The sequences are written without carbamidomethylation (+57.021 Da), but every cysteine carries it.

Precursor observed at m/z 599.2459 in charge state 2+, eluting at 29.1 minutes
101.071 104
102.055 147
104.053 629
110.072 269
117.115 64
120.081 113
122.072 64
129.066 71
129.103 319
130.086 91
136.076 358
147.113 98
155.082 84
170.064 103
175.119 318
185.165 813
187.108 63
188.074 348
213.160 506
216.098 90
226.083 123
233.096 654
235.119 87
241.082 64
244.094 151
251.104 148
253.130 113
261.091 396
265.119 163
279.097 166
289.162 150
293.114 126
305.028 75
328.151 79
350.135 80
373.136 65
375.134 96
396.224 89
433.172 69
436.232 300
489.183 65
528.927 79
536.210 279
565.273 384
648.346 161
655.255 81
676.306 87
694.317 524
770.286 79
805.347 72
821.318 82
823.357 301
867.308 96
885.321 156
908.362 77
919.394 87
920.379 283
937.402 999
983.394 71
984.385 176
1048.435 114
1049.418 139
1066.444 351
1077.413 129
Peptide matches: {"MENEEEFNR": "99%"}
Monoisotopic mass: 1196.4768 Da | Matched intensity: 52% | Bonds covered: 8 of 8
Peak annotations:
101.071 104 none
102.055 147 immonium E
104.053 629 immonium M
110.072 269 none
117.115 64 none
120.081 113 immonium F
122.072 64 none
129.066 71 none
129.103 319 none
130.086 91 none
136.076 358 none
147.113 98 none
155.082 84 none
170.064 103 none
175.119 318 y1
185.165 813 none
187.108 63 none
188.074 348 none
213.160 506 none
216.098 90 int(EN-CO)
226.083 123 int(EN-H2O)
233.096 654 a2
235.119 87 none
241.082 64 none
244.094 151 int(EN)
251.104 148 none
253.130 113 none
261.091 396 b2
265.119 163 none
279.097 166 none
289.162 150 y2
293.114 126 none
305.028 75 none
328.151 79 none
350.135 80 none
373.136 65 int(ENE)
375.134 96 b3
396.224 89 none
433.172 69 none
436.232 300 y3
489.183 65 none
528.927 79 none
536.210 279 none
565.273 384 y4
648.346 161 none
655.255 81 none
676.306 87 y5-H2O
694.317 524 y5
770.286 79 none
805.347 72 y6-H2O
821.318 82 none
823.357 301 y6
867.308 96 none
885.321 156 none
908.362 77 none
919.394 87 y7-H2O
920.379 283 y7-NH3
937.402 999 y7
983.394 71 none
984.385 176 none
1048.435 114 y8-H2O
1049.418 139 y8-NH3
1066.444 351 y8
1077.413 129 none

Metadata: This sample is of Homo sapiens origin. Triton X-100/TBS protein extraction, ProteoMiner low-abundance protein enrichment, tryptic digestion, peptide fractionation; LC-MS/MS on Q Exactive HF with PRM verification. Conditions of this sample: material: kidney tissue; method: LC-MS/MS, Q Exactive HF. Fragmentation | HCD.